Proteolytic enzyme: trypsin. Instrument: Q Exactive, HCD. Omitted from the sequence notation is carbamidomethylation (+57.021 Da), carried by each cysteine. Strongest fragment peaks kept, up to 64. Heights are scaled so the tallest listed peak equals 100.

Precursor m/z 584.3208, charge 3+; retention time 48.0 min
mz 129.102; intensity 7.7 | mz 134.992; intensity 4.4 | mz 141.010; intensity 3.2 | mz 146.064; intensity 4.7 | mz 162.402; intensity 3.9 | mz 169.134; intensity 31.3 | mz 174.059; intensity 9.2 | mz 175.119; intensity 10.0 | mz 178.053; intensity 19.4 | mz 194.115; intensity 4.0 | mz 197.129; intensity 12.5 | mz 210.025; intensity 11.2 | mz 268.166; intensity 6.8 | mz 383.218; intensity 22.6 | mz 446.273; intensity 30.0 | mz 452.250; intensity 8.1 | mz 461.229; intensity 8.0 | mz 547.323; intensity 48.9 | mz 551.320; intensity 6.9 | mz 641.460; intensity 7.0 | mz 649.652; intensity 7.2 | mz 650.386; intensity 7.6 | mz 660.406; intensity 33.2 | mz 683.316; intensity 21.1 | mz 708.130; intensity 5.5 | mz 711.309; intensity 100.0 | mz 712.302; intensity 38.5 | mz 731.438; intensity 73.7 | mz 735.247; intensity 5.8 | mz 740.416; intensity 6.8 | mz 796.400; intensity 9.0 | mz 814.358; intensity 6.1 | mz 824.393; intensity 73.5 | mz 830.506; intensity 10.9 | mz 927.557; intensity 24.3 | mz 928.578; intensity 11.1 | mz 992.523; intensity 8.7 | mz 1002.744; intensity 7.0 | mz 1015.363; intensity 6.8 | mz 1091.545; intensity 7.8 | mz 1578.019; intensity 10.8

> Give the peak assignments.
y1 = 175.119, y4 = 446.273, y5 = 547.323, y6 = 660.406, y7 = 731.438, y8 = 830.506, y9 = 927.557, b5 = 711.309, b6 = 824.393, b7 2+ = 461.229, b9 = 1091.545, a5 = 683.316, a6 = 796.400, int. PV-CO = 169.134, int. PV = 197.129, int. PVA = 268.166

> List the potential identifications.
YRDFEIPVALTGLTR - 0.99

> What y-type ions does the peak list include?
y1, y4, y5, y6, y7, y8 and y9.

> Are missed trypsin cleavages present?
Missed cleavages: 1; C-terminal to R2.

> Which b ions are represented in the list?
b5, b6, b7 and b9.